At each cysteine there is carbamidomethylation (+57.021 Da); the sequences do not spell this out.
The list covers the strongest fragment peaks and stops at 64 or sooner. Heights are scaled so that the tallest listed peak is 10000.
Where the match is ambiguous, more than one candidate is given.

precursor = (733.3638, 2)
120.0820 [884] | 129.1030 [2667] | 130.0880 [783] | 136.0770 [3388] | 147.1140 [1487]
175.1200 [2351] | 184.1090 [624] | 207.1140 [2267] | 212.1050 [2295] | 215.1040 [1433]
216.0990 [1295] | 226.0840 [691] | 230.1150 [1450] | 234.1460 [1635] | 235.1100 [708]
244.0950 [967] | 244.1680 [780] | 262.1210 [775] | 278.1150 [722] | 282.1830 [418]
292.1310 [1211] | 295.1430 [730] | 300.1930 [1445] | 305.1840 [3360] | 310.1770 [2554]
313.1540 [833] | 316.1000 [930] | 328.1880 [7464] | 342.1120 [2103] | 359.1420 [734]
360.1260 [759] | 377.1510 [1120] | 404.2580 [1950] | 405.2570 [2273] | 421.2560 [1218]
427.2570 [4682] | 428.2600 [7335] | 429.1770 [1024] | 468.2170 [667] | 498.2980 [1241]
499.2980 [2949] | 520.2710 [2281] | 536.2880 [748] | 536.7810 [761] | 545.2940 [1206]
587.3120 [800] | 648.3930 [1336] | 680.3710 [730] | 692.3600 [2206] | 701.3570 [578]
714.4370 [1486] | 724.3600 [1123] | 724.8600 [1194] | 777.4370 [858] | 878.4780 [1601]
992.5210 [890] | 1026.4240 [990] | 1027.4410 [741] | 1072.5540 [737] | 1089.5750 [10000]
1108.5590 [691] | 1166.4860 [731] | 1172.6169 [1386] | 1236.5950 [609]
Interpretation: QTM[+15.9949]PNTEQVFVR
Confidence: secure
PTMs: oxidation on M3
Calculated mass: 1464.7031 Da
Share of listed intensity explained: 31%
Backbone bonds with an ion: 8 of 11
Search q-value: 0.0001
Order not fixed by the main ion series: Q1-T2, Q8-V9, F10-V11
Ion assignments:
120.0820 [884] "imm F" | 129.1030 [2667] "?" | 130.0880 [783] "?" | 136.0770 [3388] "?" | 147.1140 [1487] "?"
175.1200 [2351] "y(1)" | 184.1090 [624] "?" | 207.1140 [2267] "?" | 212.1050 [2295] "b(2)-H2O" | 215.1040 [1433] "?"
216.0990 [1295] "?" | 226.0840 [691] "?" | 230.1150 [1450] "b(2)" | 234.1460 [1635] "?" | 235.1100 [708] "?"
244.0950 [967] "?" | 244.1680 [780] "?" | 262.1210 [775] "?" | 278.1150 [722] "?" | 282.1830 [418] "?"
292.1310 [1211] "?" | 295.1430 [730] "?" | 300.1930 [1445] "?" | 305.1840 [3360] "?" | 310.1770 [2554] "?"
313.1540 [833] "b(3)-CH4SO" | 316.1000 [930] "?" | 328.1880 [7464] "?" | 342.1120 [2103] "?" | 359.1420 [734] "b(3)-H2O"
360.1260 [759] "b(3)-NH3" | 377.1510 [1120] "b(3)" | 404.2580 [1950] "?" | 405.2570 [2273] "?" | 421.2560 [1218] "y(3)"
427.2570 [4682] "?" | 428.2600 [7335] "?" | 429.1770 [1024] "?" | 468.2170 [667] "?" | 498.2980 [1241] "?"
499.2980 [2949] "?" | 520.2710 [2281] "?" | 536.2880 [748] "y(9)-H2O 2+" | 536.7810 [761] "y(9)-NH3 2+" | 545.2940 [1206] "y(9) 2+"
587.3120 [800] "?" | 648.3930 [1336] "y(5)" | 680.3710 [730] "?" | 692.3600 [2206] "?" | 701.3570 [578] "?"
714.4370 [1486] "?" | 724.3600 [1123] "precursor-H2O 2+" | 724.8600 [1194] "precursor-H2O 2+ 13C" | 777.4370 [858] "y(6)" | 878.4780 [1601] "y(7)"
992.5210 [890] "y(8)" | 1026.4240 [990] "?" | 1027.4410 [741] "?" | 1072.5540 [737] "y(9)-NH3" | 1089.5750 [10000] "y(9)"
1108.5590 [691] "?" | 1166.4860 [731] "?" | 1172.6169 [1386] "y(10)-CH4SO" | 1236.5950 [609] "?"

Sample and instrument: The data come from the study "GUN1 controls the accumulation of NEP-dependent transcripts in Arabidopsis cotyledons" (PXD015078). The material is from Arabidopsis thaliana. Digestion of the proteins employed trypsin. Mass spectrometer: Q Exactive.